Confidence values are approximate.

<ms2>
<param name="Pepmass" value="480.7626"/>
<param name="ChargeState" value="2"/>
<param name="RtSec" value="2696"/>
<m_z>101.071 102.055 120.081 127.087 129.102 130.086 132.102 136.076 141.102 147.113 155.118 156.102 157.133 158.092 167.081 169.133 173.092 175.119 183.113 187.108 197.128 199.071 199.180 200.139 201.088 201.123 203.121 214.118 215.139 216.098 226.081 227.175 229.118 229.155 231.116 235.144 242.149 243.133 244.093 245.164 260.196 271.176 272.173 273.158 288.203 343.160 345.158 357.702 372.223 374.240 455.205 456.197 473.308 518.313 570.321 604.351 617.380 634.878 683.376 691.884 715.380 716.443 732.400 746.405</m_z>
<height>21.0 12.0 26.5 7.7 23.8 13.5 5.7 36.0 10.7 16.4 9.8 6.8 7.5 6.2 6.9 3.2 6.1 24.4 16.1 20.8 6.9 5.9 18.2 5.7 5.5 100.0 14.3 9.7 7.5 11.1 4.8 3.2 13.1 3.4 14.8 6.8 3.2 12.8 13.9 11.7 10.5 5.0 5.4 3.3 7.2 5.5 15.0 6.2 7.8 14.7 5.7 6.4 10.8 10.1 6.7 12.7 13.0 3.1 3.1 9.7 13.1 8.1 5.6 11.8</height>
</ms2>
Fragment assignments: y1 +K (147.113), y2 +I (260.196), y3 +N (374.240), y4 +V (473.308), y5 +M (604.351), y6 +Q (732.400), b2 +DL (229.118), y1-H2O (129.102), y1-NH3 (130.086), y6-NH3 (715.380), a2 (201.123), MVN internal (345.158), immonium Q (101.071)
What it could be:
#1 DLQMVNIK (prob. 99%)
Formula: C41H73N11O13S; Error: -0.4 ppm; Share of listed intensity explained: 36%; Backbone bonds with an ion: 6 of 7; Precursor neutral mass: 959.511 Da; Stretches of unproven order: D1-L2
Probably mixed in: NEVVMVLR (2+, m/z 480.27): y1 (175.119), b2 (244.093), y2 (288.203), b3 (343.160), y4 (518.313), y5 (617.380), y6 (716.443)

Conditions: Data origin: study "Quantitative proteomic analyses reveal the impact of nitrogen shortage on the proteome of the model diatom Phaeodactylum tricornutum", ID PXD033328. Species of origin: Phaeodactylum tricornutum. Conditions of this sample: strain: Pt1 CCMP2561; material: cells; time: 7 days. Digestion was done with trypsin. Peptides were fragmented with HCD and the spectra were recorded on Q Exactive HF.